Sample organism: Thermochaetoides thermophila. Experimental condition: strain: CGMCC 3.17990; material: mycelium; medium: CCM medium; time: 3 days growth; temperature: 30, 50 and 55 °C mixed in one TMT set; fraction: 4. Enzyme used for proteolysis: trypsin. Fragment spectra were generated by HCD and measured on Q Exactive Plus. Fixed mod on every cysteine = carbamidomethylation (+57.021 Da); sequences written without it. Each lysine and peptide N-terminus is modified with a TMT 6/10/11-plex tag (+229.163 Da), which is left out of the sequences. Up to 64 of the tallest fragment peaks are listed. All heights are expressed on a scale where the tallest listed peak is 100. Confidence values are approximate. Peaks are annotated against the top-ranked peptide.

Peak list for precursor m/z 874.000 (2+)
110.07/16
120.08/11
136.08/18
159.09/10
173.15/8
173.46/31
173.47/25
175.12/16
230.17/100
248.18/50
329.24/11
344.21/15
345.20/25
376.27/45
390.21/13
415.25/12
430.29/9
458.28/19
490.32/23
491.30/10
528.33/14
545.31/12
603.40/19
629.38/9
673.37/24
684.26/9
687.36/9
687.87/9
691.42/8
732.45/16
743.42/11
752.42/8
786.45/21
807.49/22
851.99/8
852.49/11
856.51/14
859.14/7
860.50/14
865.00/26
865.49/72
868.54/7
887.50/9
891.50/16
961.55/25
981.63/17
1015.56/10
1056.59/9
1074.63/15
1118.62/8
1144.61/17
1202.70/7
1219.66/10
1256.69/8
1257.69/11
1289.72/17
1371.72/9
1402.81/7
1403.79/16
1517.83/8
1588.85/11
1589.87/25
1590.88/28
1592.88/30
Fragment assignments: tag ion = 230.17 | b(1) = 345.20 | y(1) = 376.27 | a(2) = 430.29 | b(2) = 458.28 | y(2) = 490.32 | b(3) = 545.31 | y(3) = 603.40 | b(4) = 673.37 | y(4) = 732.45 | b(5) = 786.45 | y(5) = 860.50 | precursor-H2O++ = 865.00 | precursor-NH3++ = 865.49 | b(6) = 887.50 | y(6) = 961.55 | b(7) = 1015.56 | y(7) = 1074.63 | b(8) = 1144.61 | y(8) = 1202.70 | b(9) = 1257.69 | y(9) = 1289.72 | b(10) = 1371.72 | y(10) = 1402.81
Top hit: DISQLTQELNK
Probability correct: 99%
Chemical formula: C70[13C]8H133N17[15N]2O25
Calculated monoisotopic mass: 1745.9929 Da
Intensity explained: 49%
Bond coverage: 10 of 10
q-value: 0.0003
Measured neutral mass: 1745.985 Da
Order not shown by the fragments: none